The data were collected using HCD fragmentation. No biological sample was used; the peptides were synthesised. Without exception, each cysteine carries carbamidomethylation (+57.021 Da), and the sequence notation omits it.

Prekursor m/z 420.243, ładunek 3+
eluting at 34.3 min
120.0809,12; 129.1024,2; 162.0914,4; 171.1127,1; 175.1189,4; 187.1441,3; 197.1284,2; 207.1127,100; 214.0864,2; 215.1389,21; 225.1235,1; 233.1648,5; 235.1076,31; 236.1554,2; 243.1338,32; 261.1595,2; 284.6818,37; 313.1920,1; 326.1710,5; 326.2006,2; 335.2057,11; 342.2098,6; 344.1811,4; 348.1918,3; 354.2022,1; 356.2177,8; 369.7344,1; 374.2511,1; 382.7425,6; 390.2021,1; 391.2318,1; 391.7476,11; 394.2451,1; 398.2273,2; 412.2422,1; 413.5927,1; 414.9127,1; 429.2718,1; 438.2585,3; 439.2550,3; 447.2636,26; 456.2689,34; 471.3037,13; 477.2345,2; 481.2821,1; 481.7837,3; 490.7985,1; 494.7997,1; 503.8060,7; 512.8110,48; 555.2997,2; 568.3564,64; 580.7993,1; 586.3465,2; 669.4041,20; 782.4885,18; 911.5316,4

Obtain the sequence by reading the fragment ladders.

With m/z 420.243 and charge 3+, the precursor has a neutral mass of 1257.707 Da.

y ladder as read from the C-terminus, with water plus a proton (19.018) as the base:
y1 175.1189: +156.1011 = R
y3 374.2511: +199.1322 = a gap that fits A + K (order open)
y4 471.3037: +97.0526 = P
y5 568.3564: +97.0527 = P
y6 669.4041: +101.0477 = T
y7 782.4885: +113.0844 = L/I
y8 911.5316: +129.0431 = E
MH+ exceeds the last y ion by 347.18, corresponding to residues not identified by this step

The b ladder begins at 1.007 (a proton) and is read from the N-terminus:
b2 235.1076: +234.1003 = a gap that fits A + Y, or F + S, or H + P (order open)
b3 348.1918: +113.0842 = L/I
b4 477.2345: +129.0427 = E

Result: (234.1003 Da)LELTPP(199.1322 Da)R, incomplete where a mass is shown. L = Leu or Ile.

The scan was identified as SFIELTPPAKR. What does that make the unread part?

234.1003: SF, 234.100 by calculation
199.1322: AK, 199.132 by calculation
Peptide mass: 1257.708 Da (calculated).

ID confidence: 0.99
Interpreted peaks: 175.1189 y1 +R; 374.2511 y3 +AK; 471.3037 y4 +P; 236.1554 y4(2+); 568.3564 y5 +P; 284.6818 y5(2+); 669.4041 y6 +T; 335.2057 y6(2+); 782.4885 y7 +L; 391.7476 y7(2+); 911.5316 y8 +E; 456.2689 y8(2+); 512.8110 y9(2+) +I; 342.2098 y9(3+); 586.3465 y10(2+) +F; 391.2318 y10(3+); 235.1076 b2 +SF; 348.1918 b3 +I; 477.2345 b4 +E; 326.2006 y6-18(2+); 382.7425 y7-18(2+); 447.2636 y8-18(2+); 503.8060 y9-18(2+); 207.1127 a2; 187.1441 internal-LT-28; 197.1284 internal-LT-18; 215.1389 internal-LT; 225.1235 internal-IE-18; 233.1648 internal-FI-28; 243.1338 internal-IE; 261.1595 internal-FI; 326.1710 internal-ELT-18; 344.1811 internal-ELT; 356.2177 internal-IEL; 390.2021 internal-FIE; 394.2451 internal-PPAK; 120.0809 imm(F)